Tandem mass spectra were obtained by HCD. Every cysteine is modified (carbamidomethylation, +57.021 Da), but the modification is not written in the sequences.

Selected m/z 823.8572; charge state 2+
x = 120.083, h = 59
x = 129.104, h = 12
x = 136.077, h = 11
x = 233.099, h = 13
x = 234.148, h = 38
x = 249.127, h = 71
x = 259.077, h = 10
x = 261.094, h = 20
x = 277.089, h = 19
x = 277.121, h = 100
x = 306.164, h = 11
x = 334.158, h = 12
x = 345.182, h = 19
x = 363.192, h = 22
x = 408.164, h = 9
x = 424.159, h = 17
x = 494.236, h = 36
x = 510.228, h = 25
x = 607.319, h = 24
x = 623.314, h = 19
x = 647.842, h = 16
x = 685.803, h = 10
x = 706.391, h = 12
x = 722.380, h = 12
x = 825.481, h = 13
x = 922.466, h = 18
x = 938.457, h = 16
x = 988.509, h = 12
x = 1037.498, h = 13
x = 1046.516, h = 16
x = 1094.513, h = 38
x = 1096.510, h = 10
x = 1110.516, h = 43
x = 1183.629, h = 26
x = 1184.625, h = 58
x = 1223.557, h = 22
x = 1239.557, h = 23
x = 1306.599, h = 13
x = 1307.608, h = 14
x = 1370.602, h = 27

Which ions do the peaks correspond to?
234.148 y2 +SK; 363.192 y3 +E; 494.236 y4 +M; 607.319 y5 +I; 706.391 y6 +V; 922.466 y8 +SE; 1037.498 y9 +D; 1094.513 y10 +G; 1223.557 y11 +E; 1370.602 y12 +M[+15.9949]; 685.803 y12++; 277.121 b2 +FE; 424.159 b3 +M[+15.9949]; 129.104 y1-H2O; 345.182 y3-H2O; 1306.599 y12-CH4SO; 249.127 a2; 233.099 int(ME-CO); 259.077 int(EM[+15.9949]-H2O); 261.094 int(ME); 277.089 int(EM[+15.9949]); 120.083 imm F; 1307.608 y12-CH4SO M+1

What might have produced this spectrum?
{"FEM[+15.9949]EGDSEVIMESK": "98%"}

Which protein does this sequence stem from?
Protein FAM177A1 (FAM177A1, Q8N128), residues 192 to 205.